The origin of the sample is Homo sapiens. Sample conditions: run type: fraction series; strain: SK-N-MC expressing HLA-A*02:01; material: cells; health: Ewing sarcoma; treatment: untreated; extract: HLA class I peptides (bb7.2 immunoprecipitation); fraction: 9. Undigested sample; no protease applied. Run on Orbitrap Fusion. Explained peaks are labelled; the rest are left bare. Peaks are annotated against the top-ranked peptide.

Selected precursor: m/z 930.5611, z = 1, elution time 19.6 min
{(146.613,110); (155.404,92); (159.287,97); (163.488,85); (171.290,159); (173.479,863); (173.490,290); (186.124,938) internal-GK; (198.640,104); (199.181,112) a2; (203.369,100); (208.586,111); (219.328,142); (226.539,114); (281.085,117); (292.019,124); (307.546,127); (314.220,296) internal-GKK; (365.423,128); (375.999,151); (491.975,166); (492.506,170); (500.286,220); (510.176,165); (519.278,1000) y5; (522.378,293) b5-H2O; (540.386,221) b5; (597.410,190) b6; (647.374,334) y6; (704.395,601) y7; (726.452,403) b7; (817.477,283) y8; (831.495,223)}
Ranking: {"IIGKKGESV": 0.99}
Modifications: none
Mass error: -0.8 ppm
Bonds covered: 7 of 8
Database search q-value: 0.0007
Neutral mass: 929.554 Da
Residues whose order the peaks leave open: S8-V9